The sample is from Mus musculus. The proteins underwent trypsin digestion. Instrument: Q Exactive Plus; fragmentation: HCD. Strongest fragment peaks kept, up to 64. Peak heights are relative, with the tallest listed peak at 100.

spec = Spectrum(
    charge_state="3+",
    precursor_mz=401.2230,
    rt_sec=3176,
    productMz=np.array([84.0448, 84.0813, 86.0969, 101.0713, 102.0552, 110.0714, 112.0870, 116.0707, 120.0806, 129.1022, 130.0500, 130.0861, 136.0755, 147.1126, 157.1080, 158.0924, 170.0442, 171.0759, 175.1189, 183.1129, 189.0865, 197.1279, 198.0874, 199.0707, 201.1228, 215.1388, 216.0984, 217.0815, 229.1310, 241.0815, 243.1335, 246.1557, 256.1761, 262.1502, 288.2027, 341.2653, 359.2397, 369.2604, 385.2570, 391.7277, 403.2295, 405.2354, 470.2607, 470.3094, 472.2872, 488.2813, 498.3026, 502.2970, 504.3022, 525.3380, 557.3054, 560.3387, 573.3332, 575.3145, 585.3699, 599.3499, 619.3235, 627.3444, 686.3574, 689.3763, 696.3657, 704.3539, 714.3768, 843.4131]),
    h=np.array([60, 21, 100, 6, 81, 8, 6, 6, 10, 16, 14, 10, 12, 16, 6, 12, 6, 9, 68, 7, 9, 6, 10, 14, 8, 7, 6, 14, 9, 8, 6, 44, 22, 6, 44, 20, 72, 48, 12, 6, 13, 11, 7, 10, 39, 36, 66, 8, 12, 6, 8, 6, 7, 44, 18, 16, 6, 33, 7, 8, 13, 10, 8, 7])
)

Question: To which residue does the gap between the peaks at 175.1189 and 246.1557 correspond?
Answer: gap=71.0368; residue=alanine (A); residue mass=71.0371

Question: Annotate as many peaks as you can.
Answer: 175.1189 is y1, 246.1557 is y2, 359.2397 is y3, 488.2813 is y4, 575.3145 is y5, 704.3539 is y6, 256.1761 is b2, 369.2604 is b3, 498.3026 is b4, 627.3444 is b5, 714.3768 is b6, 843.4131 is b7, 157.1080 is y1-H2O, 158.0924 is y1-NH3, 229.1310 is y2-NH3, 557.3054 is y5-H2O, 120.0806 is b2-NH3^2+, 696.3657 is b6-H2O, 341.2653 is a3, 470.3094 is a4, 599.3499 is a5, 189.0865 is ES-CO internal, 199.0707 is ES-H2O internal, 215.1388 is LE-CO internal, 217.0815 is ES internal, 243.1335 is LE internal, 84.0448 is Imm-E-H2O, 86.0969 is Imm-L/I, 102.0552 is Imm-E, 112.0870 is Imm-R-NH3

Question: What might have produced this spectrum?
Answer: RVLEESELAR
Certainty: 99%
Runners-up: none close

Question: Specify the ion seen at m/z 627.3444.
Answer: Peak m/z 627.3444 -> b5: the first 5 residues (RVLEE), charge 1+.